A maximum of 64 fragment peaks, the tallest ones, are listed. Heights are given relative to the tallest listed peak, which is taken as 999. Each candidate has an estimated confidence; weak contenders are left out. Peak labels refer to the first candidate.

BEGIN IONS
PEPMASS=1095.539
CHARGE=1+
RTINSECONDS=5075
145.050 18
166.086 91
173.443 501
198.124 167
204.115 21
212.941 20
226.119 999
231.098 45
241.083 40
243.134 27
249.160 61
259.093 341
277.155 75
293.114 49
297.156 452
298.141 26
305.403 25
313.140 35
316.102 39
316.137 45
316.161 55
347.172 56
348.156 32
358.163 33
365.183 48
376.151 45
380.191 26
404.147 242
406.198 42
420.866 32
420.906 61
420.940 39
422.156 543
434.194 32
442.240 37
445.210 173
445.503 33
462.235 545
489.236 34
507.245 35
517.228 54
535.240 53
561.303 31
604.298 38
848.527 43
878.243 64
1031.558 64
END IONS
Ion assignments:
166.086: y1
365.183: y3
462.235: y4
561.303: y5
259.093: b2
422.156: b3
535.240: b4
347.172: y3-H2O
445.210: y4-NH3
517.228: b4-H2O
231.098: a2
507.245: a4
297.156: int. PQA
406.198: int. EYL
Putative peptide: EEYLVPQAF
Estimated probability: 99%
Cleavages seen: 6 of 8
Protein: Receptor tyrosine-protein kinase erbB-4 (ERBB4, Q15303)
Protein's organism: Homo sapiens
Neutral mass: 1094.532 Da
Stretches of unproven order: Q7-A8

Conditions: Origin (species): Homo sapiens. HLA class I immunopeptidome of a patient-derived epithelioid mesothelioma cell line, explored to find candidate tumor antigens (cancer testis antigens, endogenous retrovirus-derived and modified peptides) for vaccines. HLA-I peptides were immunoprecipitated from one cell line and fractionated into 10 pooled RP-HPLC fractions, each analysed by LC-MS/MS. Digestion: none; peptides measured without protease treatment. What were the spectra measured on? Orbitrap Fusion.